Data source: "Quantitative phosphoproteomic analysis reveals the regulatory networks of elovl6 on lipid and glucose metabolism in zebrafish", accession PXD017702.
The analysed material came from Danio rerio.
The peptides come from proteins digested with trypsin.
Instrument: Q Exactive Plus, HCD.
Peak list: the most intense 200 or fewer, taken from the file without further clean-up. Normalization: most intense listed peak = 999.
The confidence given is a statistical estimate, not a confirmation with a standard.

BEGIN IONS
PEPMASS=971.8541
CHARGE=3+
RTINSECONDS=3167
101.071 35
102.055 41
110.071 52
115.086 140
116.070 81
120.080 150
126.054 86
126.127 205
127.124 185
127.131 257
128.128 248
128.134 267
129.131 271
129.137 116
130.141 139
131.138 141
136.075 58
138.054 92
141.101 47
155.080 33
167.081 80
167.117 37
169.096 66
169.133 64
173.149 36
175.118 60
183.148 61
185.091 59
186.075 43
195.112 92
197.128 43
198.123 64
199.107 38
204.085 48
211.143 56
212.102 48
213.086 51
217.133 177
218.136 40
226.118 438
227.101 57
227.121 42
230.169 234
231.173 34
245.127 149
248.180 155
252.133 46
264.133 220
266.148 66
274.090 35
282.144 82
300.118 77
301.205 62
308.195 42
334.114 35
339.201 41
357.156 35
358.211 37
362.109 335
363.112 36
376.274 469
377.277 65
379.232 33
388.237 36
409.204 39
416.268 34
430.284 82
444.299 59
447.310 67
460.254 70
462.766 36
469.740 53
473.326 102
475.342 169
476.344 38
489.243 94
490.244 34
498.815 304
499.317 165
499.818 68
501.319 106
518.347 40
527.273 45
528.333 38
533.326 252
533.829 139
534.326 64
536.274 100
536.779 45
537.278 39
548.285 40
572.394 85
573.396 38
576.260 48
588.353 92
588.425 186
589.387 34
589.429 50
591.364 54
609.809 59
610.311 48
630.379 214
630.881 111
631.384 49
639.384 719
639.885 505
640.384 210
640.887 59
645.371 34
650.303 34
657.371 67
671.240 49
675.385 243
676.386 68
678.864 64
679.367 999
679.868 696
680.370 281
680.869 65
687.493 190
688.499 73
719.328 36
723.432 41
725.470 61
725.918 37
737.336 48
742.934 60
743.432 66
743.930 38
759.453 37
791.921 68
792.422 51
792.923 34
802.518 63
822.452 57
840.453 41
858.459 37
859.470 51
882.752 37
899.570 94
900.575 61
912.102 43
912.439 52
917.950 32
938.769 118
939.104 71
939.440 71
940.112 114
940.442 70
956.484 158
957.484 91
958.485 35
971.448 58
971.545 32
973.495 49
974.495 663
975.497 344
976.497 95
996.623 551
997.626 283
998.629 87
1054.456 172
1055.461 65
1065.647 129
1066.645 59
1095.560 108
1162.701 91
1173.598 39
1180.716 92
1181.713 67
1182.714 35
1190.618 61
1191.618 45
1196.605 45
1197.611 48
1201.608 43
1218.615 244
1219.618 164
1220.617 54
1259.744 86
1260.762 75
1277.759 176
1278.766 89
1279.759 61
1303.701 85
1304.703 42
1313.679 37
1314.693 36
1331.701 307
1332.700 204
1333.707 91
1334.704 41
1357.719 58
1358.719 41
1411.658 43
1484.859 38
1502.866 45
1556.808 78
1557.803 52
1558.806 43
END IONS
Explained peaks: {"101.071": "imm. Q", "120.080": "imm. F", "126.127": "reporter", "127.124": "reporter", "127.131": "reporter", "128.128": "reporter", "128.134": "reporter", "129.131": "reporter", "129.137": "reporter", "130.141": "reporter", "131.138": "reporter", "167.081": "internal-SP-H2O", "167.117": "internal-PP-CO", "183.148": "internal-LP-CO", "185.091": "internal-SP", "195.112": "internal-PP", "198.123": "internal-PQ-CO", "211.143": "internal-LP", "213.086": "internal-DP", "217.133": "internal-PF-CO", "218.136": "internal-PF-CO M+1", "226.118": "internal-PQ", "227.121": "internal-PQ M+1", "230.169": "intact tag", "231.173": "intact tag M+1", "245.127": "internal-PF", "300.118": "internal-PSD", "301.205": "b1", "339.201": "internal-LPQ", "358.211": "internal-PFL", "362.109": "internal-PPS[Phospho]", "363.112": "internal-PPS[Phospho] M+1", "376.274": "y1", "377.277": "y1 M+1", "388.237": "b2", "409.204": "internal-PPDV", "473.326": "a3", "475.342": "y2", "476.344": "y2 M+1", "498.815": "y7++", "499.317": "y7++ M+1", "499.818": "y7++ M+2", "501.319": "b3", "533.326": "y8-H3PO4++", "533.829": "y8-H3PO4++ M+1", "534.326": "y8-H3PO4++ M+2", "588.353": "b4", "588.425": "y3", "589.429": "y3 M+1", "630.379": "y10-H3PO4++", "630.881": "y10-H3PO4++ M+1", "631.384": "y10-H3PO4++ M+2", "657.371": "b5-H2O", "671.240": "internal-PPS[Phospho]PPD", "675.385": "b5", "676.386": "b5 M+1", "679.367": "y10++", "679.868": "y10++ M+1", "680.370": "internal-PFLPQP", "687.493": "y4", "688.499": "y4 M+1", "742.934": "y12-H3PO4++", "743.432": "y12-H3PO4++ M+1", "743.930": "y12-H3PO4++ M+2", "791.921": "y12++", "792.422": "y12++ M+1", "792.923": "y12++ M+2", "802.518": "y5", "859.470": "b7", "899.570": "y6", "900.575": "y6 M+1", "956.484": "b8-H2O", "957.484": "b8-H2O M+1", "958.485": "b8-H2O M+2", "974.495": "b8", "975.497": "b8 M+1", "976.497": "b8 M+2", "996.623": "y7", "997.626": "y7 M+1", "998.629": "y7 M+2", "1065.647": "y8-H3PO4", "1066.645": "y8-H3PO4 M+1", "1162.701": "y9-H3PO4", "1190.618": "a10", "1191.618": "a10 M+1", "1218.615": "b10", "1219.618": "b10 M+1", "1220.617": "b10 M+2", "1259.744": "y10-H3PO4", "1303.701": "a11", "1304.703": "a11 M+1", "1313.679": "b11-H2O", "1314.693": "b11-H2O M+1", "1331.701": "b11", "1332.700": "b11 M+1", "1333.707": "b11 M+2", "1334.704": "b11 M+3", "1357.719": "y10", "1358.719": "y10 M+1", "1484.859": "y12-H3PO4", "1556.808": "b13", "1557.803": "b13 M+1", "1558.806": "b13 M+2"}
Proposed sequence: [TMT6plex]-ASLSSPSDPFLPQPPS[Phospho]PPDVLVK[TMT6plex], 0.99
Modifications: a TMT 6/10/11-plex tag on the N-terminus, phosphorylation on S16 and a TMT 6/10/11-plex tag on K23
Elemental formula: C125[13C]8H212N27[15N]2O41P
Calculated mass: 2912.5342 Da
Mass error: +2.1 ppm
Intensity explained: 67%
Bond coverage: 17 of 22
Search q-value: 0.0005
From protein: EH domain-binding protein 1-like 1b (ehbp1l1b, E7FDY6)
Organism: Danio rerio
Observed mass: 2912.540 Da